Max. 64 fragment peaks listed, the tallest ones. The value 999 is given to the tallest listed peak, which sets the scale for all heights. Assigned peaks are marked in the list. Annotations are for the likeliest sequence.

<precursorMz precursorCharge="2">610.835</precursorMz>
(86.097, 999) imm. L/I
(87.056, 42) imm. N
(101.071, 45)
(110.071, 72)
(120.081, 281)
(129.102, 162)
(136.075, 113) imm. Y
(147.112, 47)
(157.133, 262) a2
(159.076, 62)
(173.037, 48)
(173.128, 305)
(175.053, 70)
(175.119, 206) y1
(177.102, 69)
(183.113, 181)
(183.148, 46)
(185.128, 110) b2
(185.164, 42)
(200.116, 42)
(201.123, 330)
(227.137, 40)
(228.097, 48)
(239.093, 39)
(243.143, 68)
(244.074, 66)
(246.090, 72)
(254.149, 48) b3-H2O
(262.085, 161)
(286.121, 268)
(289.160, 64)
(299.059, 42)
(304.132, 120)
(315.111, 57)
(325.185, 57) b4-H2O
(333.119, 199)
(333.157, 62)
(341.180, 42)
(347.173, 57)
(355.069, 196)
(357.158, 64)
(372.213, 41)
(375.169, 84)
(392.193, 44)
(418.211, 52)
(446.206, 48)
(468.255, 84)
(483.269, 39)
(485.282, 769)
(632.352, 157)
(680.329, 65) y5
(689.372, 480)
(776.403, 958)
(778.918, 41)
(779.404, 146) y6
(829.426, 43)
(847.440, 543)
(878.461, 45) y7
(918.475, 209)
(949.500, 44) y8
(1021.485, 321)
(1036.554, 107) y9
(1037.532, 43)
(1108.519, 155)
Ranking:
- AISAVVDNYIR (prob. 90%)
Modified residues: none
Theoretical neutral mass: 1219.6561 Da
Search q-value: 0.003
Organism: Homo sapiens
Precursor neutral mass: 1219.655 Da

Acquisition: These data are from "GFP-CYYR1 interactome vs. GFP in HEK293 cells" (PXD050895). organism=Homo sapiens. Digestion: trypsin. Spectra were acquired by HCD fragmentation; the instrument was Q Exactive HF-X.